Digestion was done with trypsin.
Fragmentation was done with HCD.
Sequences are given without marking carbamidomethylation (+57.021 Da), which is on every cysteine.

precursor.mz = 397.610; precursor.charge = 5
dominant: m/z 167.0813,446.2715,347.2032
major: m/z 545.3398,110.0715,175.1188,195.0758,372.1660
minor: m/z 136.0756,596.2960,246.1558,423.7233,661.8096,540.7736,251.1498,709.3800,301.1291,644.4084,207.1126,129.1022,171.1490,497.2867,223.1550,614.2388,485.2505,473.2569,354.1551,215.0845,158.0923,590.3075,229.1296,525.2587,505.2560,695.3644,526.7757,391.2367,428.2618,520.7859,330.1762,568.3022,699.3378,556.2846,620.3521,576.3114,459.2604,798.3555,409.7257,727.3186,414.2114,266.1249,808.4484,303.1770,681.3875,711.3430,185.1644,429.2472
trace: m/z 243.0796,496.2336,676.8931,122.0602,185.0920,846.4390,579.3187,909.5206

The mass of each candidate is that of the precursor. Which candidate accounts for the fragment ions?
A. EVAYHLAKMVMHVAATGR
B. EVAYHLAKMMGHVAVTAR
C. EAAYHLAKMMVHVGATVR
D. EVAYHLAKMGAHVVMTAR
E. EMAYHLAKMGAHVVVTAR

The answer is E, EMAYHLAKMGAHVVVTAR.

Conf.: 0.99
Fragment annotation:
- y4, 446.2715
- y3, 347.2032
- y5, 545.3398
- imm. H, 110.0715
- y1, 175.1188
- internal AYH, 372.1660
- imm. Y, 136.0756
- y2, 246.1558
- b12-18^2, 661.8096
- internal HL, 251.1498
- internal YH, 301.1291
- y6, 644.4084
- y14^3, 497.2867
- internal HL-28, 223.1550
- b5-18, 614.2388
- internal AYHL, 485.2505
- y1-17, 158.0923
- y2-17, 229.1296
- y7^2, 391.2367
- y4-18, 428.2618
- y10^2, 520.7859
- y3-17, 330.1762
- y12^2, 620.3521
- b7-18, 798.3555
- b6-18, 727.3186
- internal YHL, 414.2114
- internal GAH, 266.1249
- b13-18^2, 711.3430
- y4-17, 429.2472
- b2-18, 243.0796
- y13^2, 676.8931
- y9, 909.5206